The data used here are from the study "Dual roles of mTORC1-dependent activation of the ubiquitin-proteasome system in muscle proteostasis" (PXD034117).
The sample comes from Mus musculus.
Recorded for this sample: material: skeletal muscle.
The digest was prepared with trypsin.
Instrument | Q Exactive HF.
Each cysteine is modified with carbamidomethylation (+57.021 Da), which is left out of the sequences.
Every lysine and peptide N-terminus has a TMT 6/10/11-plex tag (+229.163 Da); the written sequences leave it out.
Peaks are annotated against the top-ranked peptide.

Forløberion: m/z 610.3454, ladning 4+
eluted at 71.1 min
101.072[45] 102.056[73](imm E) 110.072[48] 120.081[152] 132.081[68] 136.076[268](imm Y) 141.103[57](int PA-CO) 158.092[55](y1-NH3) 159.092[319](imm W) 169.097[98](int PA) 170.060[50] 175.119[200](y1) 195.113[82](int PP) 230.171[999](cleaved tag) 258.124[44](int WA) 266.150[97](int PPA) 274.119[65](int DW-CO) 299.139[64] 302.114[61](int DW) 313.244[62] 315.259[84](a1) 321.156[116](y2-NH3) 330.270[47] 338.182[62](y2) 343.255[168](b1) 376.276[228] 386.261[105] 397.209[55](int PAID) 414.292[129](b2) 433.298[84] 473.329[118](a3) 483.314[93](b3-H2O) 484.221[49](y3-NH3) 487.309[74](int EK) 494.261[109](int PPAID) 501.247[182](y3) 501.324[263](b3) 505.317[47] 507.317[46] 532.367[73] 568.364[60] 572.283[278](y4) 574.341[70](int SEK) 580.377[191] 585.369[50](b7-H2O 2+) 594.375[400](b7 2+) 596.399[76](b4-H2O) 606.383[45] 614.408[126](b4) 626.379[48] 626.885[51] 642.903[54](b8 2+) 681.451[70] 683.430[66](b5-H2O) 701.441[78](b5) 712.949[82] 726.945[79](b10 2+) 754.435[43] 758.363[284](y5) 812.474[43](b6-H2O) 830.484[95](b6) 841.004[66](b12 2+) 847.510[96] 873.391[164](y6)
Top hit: LASLSEKPPAIDWAYYR
Assignment confidence: 99%
Mods: only the fixed ones
Mass error: +4.7 ppm
Intensity explained: 76%
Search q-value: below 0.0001
From protein: ATP synthase peripheral stalk subunit d, mitochondrial (Atp5pd, Q9DCX2)
Order taken from the database: P9-A10